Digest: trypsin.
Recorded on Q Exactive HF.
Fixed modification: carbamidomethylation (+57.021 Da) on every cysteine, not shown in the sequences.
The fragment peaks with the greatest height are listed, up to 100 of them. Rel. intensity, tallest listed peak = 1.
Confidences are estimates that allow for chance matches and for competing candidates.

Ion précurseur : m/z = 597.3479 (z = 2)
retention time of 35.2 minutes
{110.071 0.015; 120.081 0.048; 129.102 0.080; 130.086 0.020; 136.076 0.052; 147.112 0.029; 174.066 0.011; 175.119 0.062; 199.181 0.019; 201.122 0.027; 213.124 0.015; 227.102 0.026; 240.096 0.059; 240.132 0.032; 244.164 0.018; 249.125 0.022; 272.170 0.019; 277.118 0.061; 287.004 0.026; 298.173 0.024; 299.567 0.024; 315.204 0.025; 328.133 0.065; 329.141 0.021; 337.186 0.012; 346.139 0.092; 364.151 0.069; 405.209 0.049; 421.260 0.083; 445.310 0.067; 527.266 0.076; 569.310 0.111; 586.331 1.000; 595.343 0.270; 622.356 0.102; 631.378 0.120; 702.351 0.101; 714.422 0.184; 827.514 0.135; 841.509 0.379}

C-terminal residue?
That is lysine (K).

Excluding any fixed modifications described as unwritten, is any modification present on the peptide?
Yes. To report: cyclisation to pyroglutamate on the N-terminus.

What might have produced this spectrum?
[Gln->pyro-Glu]-QQLPLADGLKK, probability 99%

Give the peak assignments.
| m/z | ion |
|---|---|
| 147.112 | y(1)+ |
| 445.310 | y(4)+ |
| 631.378 | y(6)+ |
| 841.509 | y(8)+ |
| 421.260 | y(8)++ |
| 240.096 | b(2)+ |
| 129.102 | y(1)-H2O+ |
| 130.086 | y(1)-NH3+ |

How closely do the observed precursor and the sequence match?
The calculated m/z is 597.3481, so the error is -0.3 ppm.

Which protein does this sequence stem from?
Uncharacterized protein (CHLRE_16g656250v5, A8J8G5), residues 45 to 55.